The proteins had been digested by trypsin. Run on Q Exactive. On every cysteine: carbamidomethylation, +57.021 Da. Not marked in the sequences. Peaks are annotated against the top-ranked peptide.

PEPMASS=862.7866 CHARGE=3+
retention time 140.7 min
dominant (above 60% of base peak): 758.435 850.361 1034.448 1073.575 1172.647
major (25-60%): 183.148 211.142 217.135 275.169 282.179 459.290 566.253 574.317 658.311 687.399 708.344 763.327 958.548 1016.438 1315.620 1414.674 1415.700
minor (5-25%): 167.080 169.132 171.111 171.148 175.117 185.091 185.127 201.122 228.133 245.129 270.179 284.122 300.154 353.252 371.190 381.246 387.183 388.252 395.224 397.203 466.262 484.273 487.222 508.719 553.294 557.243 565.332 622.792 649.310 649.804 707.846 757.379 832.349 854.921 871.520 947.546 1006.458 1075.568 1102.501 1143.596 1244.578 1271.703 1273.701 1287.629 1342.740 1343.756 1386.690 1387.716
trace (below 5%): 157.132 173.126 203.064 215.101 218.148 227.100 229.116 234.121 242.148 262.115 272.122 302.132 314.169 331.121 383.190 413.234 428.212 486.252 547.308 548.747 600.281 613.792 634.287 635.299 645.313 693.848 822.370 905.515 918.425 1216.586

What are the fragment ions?
157.132 → int LA-CO
167.080 → int SP-H2O
171.111 → int AV
183.148 → int PL-CO
185.091 → int SP
185.127 → int LA
201.122 → y2-NH3
203.064 → int DS
211.142 → int PL
215.101 → int VD
218.148 → y2
229.116 → int ID
234.121 → int NF-CO
242.148 → int AIG
262.115 → int NF
270.179 → int AVV
272.122 → int SPS
275.169 → y3
282.179 → int PLA
284.122 → int VDS-H2O
300.154 → int AID
302.132 → int VDS
314.169 → int VVD
331.121 → int SEN
371.190 → int AIDA
381.246 → int PLAV
387.183 → int DSIA
388.252 → y4
395.224 → int PSPL
413.234 → int IAID
459.290 → y5
466.262 → int PSPLA
487.222 → b4
508.719 → b9-H2O^2+
557.243 → b10-H2O^2+
565.332 → int PSPLAV
566.253 → b10^2+
574.317 → y6
613.792 → b11-H2O^2+
622.792 → b11^2+
634.287 → b5
649.310 → b12-H2O^2+
649.804 → b12-NH3^2+
658.311 → b12^2+
687.399 → y7
707.846 → b13^2+
708.344 → b13^2+ isotope
757.379 → b14^2+
758.435 → y8
763.327 → b6
822.370 → a7
832.349 → b7-H2O
850.361 → b7
871.520 → y9
958.548 → y10
1006.458 → a9
1016.438 → b9-H2O
1034.448 → b9
1073.575 → y11
1172.647 → y12
1216.586 → a11
1244.578 → b11
1271.703 → y13
1287.629 → a12
1315.620 → b12
1342.740 → y14
1386.690 → a13
1414.674 → b13

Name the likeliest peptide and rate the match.
1. RSENFESPSPLAVVDSIAIDAIGAK | 0.99

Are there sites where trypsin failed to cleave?
The sequence shows 1: after R1.

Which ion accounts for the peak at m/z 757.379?
The peak at m/z 757.379 is b14^2+: the first 14 residues (RSENFESPSPLAVV), charge 2+.

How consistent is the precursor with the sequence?
Against the calculated m/z of 862.7852, the error is +1.7 ppm.

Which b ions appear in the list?
b4, b5, b6, b7, b9, b10, b11, b12, b13 and b14.